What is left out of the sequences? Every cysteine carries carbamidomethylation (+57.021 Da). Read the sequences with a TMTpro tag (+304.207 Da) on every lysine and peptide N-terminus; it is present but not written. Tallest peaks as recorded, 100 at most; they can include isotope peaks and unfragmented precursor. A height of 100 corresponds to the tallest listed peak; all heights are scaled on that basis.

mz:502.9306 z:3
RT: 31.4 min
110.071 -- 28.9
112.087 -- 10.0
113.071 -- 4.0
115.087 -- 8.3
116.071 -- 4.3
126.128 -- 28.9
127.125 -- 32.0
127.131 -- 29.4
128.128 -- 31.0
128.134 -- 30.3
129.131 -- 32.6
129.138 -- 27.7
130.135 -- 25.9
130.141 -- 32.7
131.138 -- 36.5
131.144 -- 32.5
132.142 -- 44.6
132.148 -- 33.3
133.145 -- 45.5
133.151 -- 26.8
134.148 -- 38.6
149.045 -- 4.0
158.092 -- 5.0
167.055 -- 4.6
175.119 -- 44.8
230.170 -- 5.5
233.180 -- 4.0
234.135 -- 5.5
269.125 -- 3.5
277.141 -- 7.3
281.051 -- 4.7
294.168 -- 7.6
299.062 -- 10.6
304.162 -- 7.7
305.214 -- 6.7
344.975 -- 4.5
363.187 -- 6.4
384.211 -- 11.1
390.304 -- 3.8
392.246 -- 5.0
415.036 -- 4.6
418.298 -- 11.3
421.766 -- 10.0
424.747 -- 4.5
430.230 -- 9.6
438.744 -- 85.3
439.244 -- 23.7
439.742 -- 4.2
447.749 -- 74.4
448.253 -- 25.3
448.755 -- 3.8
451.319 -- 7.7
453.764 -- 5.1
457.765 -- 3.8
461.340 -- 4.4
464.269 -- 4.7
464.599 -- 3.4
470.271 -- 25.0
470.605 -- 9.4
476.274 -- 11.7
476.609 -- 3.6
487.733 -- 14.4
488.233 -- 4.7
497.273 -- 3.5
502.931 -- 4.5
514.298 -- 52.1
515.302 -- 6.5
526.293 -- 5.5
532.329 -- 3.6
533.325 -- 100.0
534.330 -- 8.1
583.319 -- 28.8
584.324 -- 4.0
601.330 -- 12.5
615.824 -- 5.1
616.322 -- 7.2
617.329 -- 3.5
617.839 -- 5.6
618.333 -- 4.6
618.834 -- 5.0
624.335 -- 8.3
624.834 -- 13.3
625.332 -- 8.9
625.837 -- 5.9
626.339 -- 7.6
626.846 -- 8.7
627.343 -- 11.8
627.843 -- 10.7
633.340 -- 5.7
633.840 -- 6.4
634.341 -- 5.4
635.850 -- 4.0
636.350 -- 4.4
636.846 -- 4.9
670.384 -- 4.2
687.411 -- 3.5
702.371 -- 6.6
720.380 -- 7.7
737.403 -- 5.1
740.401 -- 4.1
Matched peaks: y1 +R (175.119) | y2 +E (304.162) | y4 +PL (514.298) | y7^2 +HRS[Phospho] (487.733) | b1 +L (418.298) | b2 +D (533.325) | b3 +H (670.384) | y1-NH3 (158.092) | y4-NH3 (497.273) | y5-H3PO4 (583.319) | y7-H3PO4^2 (438.744) | a1 (390.304) | prec-H3PO4^3 (470.271) | prec^3 (502.931) | int HR (294.168) | Imm-H (110.071) | Imm-R-NH3 (112.087) | intact tag (305.214) | reporter ion (126.128) | reporter ion (127.125) | reporter ion (127.131) | reporter ion (128.128) | reporter ion (128.134) | reporter ion (129.131) | reporter ion (129.138) | reporter ion (130.135) | reporter ion (130.141) | reporter ion (131.138) | reporter ion (131.144) | reporter ion (132.142) | reporter ion (132.148) | reporter ion (133.145) | reporter ion (133.151) | reporter ion (134.148) | y7-H3PO4^2 M+1 (439.244) | y7-H3PO4^2 M+2 (439.742) | prec-H3PO4^3 M+1 (470.605) | y7^2 M+1 (488.233) | y4 M+1 (515.302) | b2 M+1 (534.330) | y5-H3PO4 M+1 (584.324)
Peptide call: LDHRS[Phospho]PLER - 99%
Modifications: phosphorylation on S5; Precursor mass error: +1.6 ppm; Explained intensity: 69%; Bond coverage: 6 of 8; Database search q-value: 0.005; Organism: Homo sapiens; Neutral mass: 1505.770 Da

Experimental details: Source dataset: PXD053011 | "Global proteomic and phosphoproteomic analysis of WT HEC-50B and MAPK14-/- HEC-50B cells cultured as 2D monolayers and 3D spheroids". Sample organism: Homo sapiens. Sample conditions: strain: HEC-50B; material: cells; time: 12 days culture; extract: phosphopeptides (Fe-NTA enrichment); mixed conditions: wild type and MAPK14 knockout, 2D monolayer and 3D spheroid; fraction: 2. The peptides result from digestion with trypsin. Instrument: Orbitrap Exploris 480 (fragmentation by HCD).